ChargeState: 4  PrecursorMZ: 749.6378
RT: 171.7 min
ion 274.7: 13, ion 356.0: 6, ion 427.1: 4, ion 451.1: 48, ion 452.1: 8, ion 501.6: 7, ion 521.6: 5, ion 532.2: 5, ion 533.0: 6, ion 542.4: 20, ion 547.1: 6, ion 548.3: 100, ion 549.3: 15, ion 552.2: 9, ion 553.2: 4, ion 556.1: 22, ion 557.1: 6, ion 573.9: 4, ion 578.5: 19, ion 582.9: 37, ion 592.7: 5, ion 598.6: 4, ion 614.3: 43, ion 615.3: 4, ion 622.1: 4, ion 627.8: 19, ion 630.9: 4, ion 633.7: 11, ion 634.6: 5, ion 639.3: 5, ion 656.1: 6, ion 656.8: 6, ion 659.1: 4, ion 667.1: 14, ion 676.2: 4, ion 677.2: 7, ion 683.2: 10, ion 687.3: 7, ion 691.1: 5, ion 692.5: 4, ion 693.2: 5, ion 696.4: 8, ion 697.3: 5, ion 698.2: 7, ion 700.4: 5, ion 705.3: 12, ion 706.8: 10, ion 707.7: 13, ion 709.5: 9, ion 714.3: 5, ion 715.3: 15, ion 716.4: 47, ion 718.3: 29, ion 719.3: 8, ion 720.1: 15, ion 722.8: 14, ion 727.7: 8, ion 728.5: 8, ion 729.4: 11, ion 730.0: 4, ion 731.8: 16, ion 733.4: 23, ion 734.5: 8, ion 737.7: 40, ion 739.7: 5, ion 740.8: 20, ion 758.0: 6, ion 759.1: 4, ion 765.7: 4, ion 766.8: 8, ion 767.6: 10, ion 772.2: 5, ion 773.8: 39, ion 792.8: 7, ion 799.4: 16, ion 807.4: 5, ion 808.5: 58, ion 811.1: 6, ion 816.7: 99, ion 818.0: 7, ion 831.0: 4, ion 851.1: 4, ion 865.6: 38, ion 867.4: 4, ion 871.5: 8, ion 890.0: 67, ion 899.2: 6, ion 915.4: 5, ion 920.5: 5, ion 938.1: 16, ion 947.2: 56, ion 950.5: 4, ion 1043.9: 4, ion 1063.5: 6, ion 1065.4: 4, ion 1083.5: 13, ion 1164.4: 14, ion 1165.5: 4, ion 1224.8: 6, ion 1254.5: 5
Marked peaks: y2^2 = 274.7, y1 = 451.1, y1+i = 452.1, y2 = 548.3, y2+i = 549.3, y7^2 = 552.2, b7^2 = 578.5, b3-17 = 614.3, b3-17+i = 615.3, b10^2 = 706.8, b4-18 = 714.3, b4-17 = 715.3, b11-18^2 = 733.4, b13^2 = 865.6, y13^2 = 871.5, b14-18^2 = 938.1, b14^2 = 947.2, b8 = 1254.5
Call: (tmtpro)-DPNTYFIVGTAM(ox)VYPEEAEPK(tmtpro)
P(correct): 0.99
Next best: none in contention
Modifications: a TMTpro tag on the N-terminus, oxidation on M12 and a TMTpro tag on K21; Calculated monoisotopic mass: 2994.5182 Da; Matched intensity: 31%; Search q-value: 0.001; Observed mass: 2994.522 Da

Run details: Origin (species): Mus musculus. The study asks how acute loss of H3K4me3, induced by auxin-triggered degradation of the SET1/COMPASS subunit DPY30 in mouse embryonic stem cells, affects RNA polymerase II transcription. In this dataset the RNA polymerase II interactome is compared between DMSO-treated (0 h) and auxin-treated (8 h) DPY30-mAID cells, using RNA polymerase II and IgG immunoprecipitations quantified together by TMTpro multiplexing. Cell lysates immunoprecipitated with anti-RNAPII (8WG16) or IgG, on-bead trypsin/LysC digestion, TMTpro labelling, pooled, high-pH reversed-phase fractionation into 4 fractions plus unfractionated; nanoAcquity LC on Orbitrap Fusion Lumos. Digest: trypsin. Tandem mass spectra were obtained on Orbitrap Fusion Lumos by means of CID fragmentation. Fragment masses are of low resolution, good to about 0.5 m/z.